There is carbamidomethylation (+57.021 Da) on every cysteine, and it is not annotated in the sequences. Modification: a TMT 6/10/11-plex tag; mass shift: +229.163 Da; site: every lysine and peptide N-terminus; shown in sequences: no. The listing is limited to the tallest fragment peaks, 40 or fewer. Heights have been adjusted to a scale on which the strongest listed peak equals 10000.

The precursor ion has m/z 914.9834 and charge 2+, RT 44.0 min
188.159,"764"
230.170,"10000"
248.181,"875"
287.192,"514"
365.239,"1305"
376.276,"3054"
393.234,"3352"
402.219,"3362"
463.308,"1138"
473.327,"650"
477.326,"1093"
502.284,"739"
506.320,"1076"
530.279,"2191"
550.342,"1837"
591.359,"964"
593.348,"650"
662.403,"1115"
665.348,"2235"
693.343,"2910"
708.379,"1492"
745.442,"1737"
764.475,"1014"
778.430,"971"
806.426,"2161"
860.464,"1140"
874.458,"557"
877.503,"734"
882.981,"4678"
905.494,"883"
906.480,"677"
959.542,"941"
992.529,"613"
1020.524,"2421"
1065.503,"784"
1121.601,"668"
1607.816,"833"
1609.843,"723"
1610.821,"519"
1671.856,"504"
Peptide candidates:
1) GDQYIVDM[+15.9949]ANTK (prob. 0.99)
PTMs: oxidation on M8; Precursor error: +4.4 ppm; Share of listed intensity explained: 68%; Bond coverage: 10 of 11; Neutral mass: 1827.952 Da; Stretches of unproven order: A9-N10
Peak assignments:
230.170	cleaved tag
287.192	b1
376.276	y1
402.219	b2
477.326	y2
502.284	a3
530.279	b3
662.403	y4
665.348	a4
693.343	b4
745.442	y5-CH4SO
778.430	a5
806.426	b5
860.464	y6-CH4SO
877.503	a6
882.981	prec-CH4SO²⁺
905.494	b6
959.542	y7-CH4SO
992.529	a7
1020.524	b7

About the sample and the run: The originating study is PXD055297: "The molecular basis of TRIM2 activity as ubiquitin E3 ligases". Organisms in this study: Homo sapiens and Mus musculus. Sample conditions: method: TMT isobaric labelling, high pH reversed-phase fractionation, nanoLC-MS/MS DDA; fraction: fraction 11. The proteins had been digested by trypsin. The experiment used HCD for fragmentation.